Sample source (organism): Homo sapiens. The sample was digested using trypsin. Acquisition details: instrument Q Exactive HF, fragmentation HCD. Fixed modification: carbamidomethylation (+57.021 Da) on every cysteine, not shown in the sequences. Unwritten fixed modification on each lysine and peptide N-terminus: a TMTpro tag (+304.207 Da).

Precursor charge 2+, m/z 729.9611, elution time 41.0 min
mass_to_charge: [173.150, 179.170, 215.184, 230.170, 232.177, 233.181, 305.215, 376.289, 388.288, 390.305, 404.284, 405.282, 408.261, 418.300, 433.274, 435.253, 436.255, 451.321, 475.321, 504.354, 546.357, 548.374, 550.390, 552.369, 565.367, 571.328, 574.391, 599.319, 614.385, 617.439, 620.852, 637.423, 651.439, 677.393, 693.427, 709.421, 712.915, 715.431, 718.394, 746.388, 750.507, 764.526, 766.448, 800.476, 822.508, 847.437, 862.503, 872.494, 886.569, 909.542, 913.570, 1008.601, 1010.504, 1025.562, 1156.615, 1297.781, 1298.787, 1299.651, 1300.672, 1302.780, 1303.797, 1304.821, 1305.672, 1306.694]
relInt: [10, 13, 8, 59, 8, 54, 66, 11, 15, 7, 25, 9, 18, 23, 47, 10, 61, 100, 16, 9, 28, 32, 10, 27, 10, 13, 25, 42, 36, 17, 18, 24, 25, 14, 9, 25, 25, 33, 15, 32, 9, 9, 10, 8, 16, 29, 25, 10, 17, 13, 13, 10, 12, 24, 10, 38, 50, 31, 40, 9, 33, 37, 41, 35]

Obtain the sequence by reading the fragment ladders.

The precursor's neutral mass is 1457.908 Da, given m/z 729.9611 and charge 2+.

y ions in order from the C-terminus, measured from water plus a proton (19.018):
y1 451.321: +432.303 = K(+304.21)
y2 550.390: +99.069 = V
y3 637.423: +87.033 = S
y4 750.507: +113.084 = L/I
y5 913.570: +163.063 = Y
Subtracting the last y ion from MH+: 545.34 = possibly L/I + Q, after taking off the terminal +304.21 (order not shown)

From the N-terminus, the b series, with one proton (1.007) as its origin:
b1 433.274: +432.267 = Q with the terminal +304.21
b2 546.357: +113.083 = L/I
b3 709.421: +163.064 = Y
b4 822.508: +113.087 = L/I
b5 909.542: +87.034 = S
b6 1008.601: +99.059 = V
Last b ion to MH+ minus water: 432.30 = K(+304.21)

The peptide matched here is QLYLSVK; its mass is calculated as 1457.910 Da. These steps cannot tell L from I.

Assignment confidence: 99%
Explained peaks: 305.215 = tag ion, 405.282 = a1, 433.274 = b1, 451.321 = y1, 546.357 = b2, 550.390 = y2, 637.423 = y3, 709.421 = b3, 750.507 = y4, 822.508 = b4, 909.542 = b5, 913.570 = y5, 1008.601 = b6